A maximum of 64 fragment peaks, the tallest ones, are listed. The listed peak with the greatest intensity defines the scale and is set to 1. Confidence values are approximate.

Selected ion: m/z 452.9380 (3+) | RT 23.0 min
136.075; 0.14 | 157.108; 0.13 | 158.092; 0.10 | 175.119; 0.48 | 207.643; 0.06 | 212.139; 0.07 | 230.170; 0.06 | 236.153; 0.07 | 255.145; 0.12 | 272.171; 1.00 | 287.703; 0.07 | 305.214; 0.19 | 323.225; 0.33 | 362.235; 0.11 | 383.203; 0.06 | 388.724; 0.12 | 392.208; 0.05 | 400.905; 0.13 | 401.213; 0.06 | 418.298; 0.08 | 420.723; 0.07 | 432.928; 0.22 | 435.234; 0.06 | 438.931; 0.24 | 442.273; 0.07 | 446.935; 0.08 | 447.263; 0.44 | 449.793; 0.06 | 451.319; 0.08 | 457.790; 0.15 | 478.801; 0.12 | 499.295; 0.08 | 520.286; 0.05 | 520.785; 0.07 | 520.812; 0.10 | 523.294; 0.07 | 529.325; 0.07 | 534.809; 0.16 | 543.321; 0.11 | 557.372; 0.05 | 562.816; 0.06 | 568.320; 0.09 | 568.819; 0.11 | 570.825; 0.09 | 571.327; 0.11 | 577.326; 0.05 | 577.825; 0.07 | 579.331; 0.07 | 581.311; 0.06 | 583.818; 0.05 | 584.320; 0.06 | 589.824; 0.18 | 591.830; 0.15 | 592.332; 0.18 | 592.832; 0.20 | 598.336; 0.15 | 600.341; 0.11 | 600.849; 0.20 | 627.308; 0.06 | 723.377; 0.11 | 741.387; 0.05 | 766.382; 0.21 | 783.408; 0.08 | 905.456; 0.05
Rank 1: [TMTpro]-LRPEREPR [0.99]
PTMs: a TMTpro tag on the N-terminus | Elemental formula: C52[13C]7H102N18[15N]2O16 | Theoretical neutral mass: 1355.7958 Da | Error: -2.7 ppm | Bond coverage: 5 of 7 | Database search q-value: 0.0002 | Protein match: Transcription intermediary factor 1-beta (TRIM28, Q13263) | Position in protein: 72-79 | Precursor neutral mass: 1355.792 Da | Order not fixed by the main ion series: P3-R5
Assignments:
136.075; 0.14 ? | 157.108; 0.13 y1-H2O | 158.092; 0.10 y1-NH3 | 175.119; 0.48 y1 | 207.643; 0.06 ? | 212.139; 0.07 ? | 230.170; 0.06 ? | 236.153; 0.07 ? | 255.145; 0.12 y2-NH3 | 272.171; 1.00 y2 | 287.703; 0.07 b2++ | 305.214; 0.19 intact tag | 323.225; 0.33 ? | 362.235; 0.11 ? | 383.203; 0.06 y3-H2O | 388.724; 0.12 ? | 392.208; 0.05 y6++ | 400.905; 0.13 ? | 401.213; 0.06 y3 | 418.298; 0.08 b1 | 420.723; 0.07 ? | 432.928; 0.22 ? | 435.234; 0.06 ? | 438.931; 0.24 ? | 442.273; 0.07 ? | 446.935; 0.08 p-H2O+++ | 447.263; 0.44 p-NH3+++ | 449.793; 0.06 ? | 451.319; 0.08 ? | 457.790; 0.15 ? | 478.801; 0.12 b5++ | 499.295; 0.08 ? | 520.286; 0.05 ? | 520.785; 0.07 ? | 520.812; 0.10 ? | 523.294; 0.07 ? | 529.325; 0.07 ? | 534.809; 0.16 b6-NH3++ | 543.321; 0.11 b6++ | 557.372; 0.05 b2-NH3 | 562.816; 0.06 ? | 568.320; 0.09 ? | 568.819; 0.11 ? | 570.825; 0.09 ? | 571.327; 0.11 ? | 577.326; 0.05 ? | 577.825; 0.07 ? | 579.331; 0.07 ? | 581.311; 0.06 ? | 583.818; 0.05 ? | 584.320; 0.06 ? | 589.824; 0.18 ? | 591.830; 0.15 ? | 592.332; 0.18 ? | 592.832; 0.20 ? | 598.336; 0.15 ? | 600.341; 0.11 ? | 600.849; 0.20 ? | 627.308; 0.06 ? | 723.377; 0.11 ? | 741.387; 0.05 ? | 766.382; 0.21 y6-NH3 | 783.408; 0.08 y6 | 905.456; 0.05 ?

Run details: Organism of origin: Homo sapiens. Recorded for this sample: strain: SK-N-BE(2)C; material: cells; medium: DMEM with 10% fetal bovine serum; mixed conditions: Regorafenib vs DMSO vehicle, DHODH shRNA knockdown vs LacZ control; fraction: fraction 7. The proteins were cleaved with trypsin. Recorded with HCD fragmentation (instrument: Orbitrap Fusion Lumos).